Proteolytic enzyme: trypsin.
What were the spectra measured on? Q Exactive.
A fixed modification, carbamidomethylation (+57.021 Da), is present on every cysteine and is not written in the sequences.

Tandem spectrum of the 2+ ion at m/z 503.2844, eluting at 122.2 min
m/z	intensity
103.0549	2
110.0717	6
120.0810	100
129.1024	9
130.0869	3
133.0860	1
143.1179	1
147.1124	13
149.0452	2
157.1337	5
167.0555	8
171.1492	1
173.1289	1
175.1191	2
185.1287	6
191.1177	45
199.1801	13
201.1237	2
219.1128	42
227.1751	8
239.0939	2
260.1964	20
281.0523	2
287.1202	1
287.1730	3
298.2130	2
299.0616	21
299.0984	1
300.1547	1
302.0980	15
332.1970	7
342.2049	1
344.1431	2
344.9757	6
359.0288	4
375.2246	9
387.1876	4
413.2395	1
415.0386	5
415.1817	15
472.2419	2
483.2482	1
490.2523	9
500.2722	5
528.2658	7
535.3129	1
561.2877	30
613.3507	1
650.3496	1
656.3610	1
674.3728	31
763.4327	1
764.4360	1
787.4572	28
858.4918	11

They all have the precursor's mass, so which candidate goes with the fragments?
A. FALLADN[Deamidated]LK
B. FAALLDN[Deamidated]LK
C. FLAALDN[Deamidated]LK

A

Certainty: 99%
Annotated peaks:
120.0810 → immonium F
191.1177 → a2
219.1128 → b2
674.3728 → y6
561.2877 → y5
787.4572 → y7
260.1964 → y2
415.1817 → LADN[Deamidated] internal
302.0980 → ADN[Deamidated] internal
199.1801 → LL-CO internal
147.1124 → y1
858.4918 → y8
375.2246 → y3
129.1024 → y1-H2O
490.2523 → y4
227.1751 → LL internal
332.1970 → b3
185.1287 → AL internal
157.1337 → AL-CO internal
130.0869 → y1-NH3
298.2130 → ALL internal
472.2419 → y4-H2O
344.1431 → DN[Deamidated]L internal
300.1547 → LAD internal
413.2395 → LLAD internal
656.3610 → y6-H2O